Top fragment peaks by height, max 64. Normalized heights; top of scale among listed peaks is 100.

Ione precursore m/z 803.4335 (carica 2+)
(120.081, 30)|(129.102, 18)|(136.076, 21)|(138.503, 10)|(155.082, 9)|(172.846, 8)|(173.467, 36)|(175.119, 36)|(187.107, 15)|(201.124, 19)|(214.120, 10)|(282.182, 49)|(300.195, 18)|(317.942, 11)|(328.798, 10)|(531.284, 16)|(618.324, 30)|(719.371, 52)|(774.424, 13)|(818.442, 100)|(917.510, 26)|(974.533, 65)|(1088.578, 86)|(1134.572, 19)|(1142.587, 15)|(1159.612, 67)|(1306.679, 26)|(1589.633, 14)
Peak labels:
y1 +R 175.119
y5 618.324
y6 +T 719.371
y7 +V 818.442
y8 +V 917.510
y9 +G 974.533
y10 +N 1088.578
y11 +A 1159.612
y12 +F 1306.679
b2 +LS 201.124
b3 +V 300.195
y11-NH3 1142.587
b3-H2O 282.182
int SV 187.107
imm. F 120.081
Top hit: LSVFANGVVTSIQDR [very high]
Mods: none
Chemical formula: C70H116N20O23
Monoisotopic mass: 1604.8522 Da
Cleavages seen: 10 of 14
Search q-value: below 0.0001
Source protein: ADP-ribosylation factor GTPase-activating protein 3 (ARFGAP3, Q9NP61)
Measured neutral mass: 1604.852 Da

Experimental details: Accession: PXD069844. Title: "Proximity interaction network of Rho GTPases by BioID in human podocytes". This one is from Homo sapiens. Doxycycline-induced BirA-Rho GTPase, 50 uM biotin 16 h, RIPA lysis, streptavidin pulldown, gel stacking band, trypsin digestion, nanoLC 3 h gradient, Orbitrap Fusion HCD, Mascot search. The sample: material: immortalized podocytes, streptavidin pulldown; treatment: BioID bait Cdc42; genotype: wild type. Enzyme used for proteolysis: trypsin. Instrument: Orbitrap Fusion.